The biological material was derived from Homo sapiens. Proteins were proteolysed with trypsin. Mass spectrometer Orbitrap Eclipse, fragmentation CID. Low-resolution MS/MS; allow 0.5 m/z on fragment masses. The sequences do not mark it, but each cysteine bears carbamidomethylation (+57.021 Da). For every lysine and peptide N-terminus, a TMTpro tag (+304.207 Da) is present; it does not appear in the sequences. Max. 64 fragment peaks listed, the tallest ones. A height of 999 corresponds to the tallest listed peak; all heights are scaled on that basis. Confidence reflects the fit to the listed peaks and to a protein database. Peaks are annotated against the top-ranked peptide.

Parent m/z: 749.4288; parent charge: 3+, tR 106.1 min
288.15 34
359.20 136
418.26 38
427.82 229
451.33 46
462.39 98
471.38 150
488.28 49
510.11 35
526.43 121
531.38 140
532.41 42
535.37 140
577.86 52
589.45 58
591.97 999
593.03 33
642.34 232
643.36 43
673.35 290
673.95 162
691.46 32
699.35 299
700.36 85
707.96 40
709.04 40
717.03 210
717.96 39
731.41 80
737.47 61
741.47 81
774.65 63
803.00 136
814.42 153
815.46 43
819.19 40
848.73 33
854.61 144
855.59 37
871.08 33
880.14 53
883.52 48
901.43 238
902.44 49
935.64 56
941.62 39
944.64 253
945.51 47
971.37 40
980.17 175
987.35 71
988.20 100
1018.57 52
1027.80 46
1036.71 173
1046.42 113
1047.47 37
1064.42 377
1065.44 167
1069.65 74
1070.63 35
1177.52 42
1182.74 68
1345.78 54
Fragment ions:
288.15  y2
359.20  y3
488.28  y4
642.34  y6
699.35  y7
814.42  y8
901.43  y9
451.33  y9^2
1064.42  y10
1177.52  y11
589.45  y11^2
418.26  b1
531.38  b2
741.47  b4
854.61  b5
427.82  b5^2
941.62  b6
1069.65  b7
535.37  b7^2
1182.74  b8
591.97  b8^2
1345.78  b9
673.35  b9^2
717.03  b10^2
774.65  b11^2
803.00  b12^2
880.14  b14^2
944.64  b15^2
980.17  b16^2
1036.71  b17^2
707.96  b10-H2O^2
871.08  b14-H2O^2
935.64  b15-H2O^2
471.38  b6^2 or y4-NH3
532.41  b2 iso1
643.36  y6 iso1
700.36  y7 iso1
815.46  y8 iso1
855.59  b5 iso1
902.44  y9 iso1
1065.44  y10 iso1
1070.63  b7 iso1
Putative peptide: LLPILSQIYSDGPGEALR - 99%
Modified residues: only the fixed ones; Precursor error: +0.1 ppm; Explained intensity: 81%; Cleavages seen: 15 of 17; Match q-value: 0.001; Protein match: ATP-dependent RNA helicase DDX3X (DDX3X, O00571); Protein positions: 235-252; Organism: Homo sapiens; Termini: one end was not made by the enzyme; Order not shown by the fragments: P3-I4, P13-G14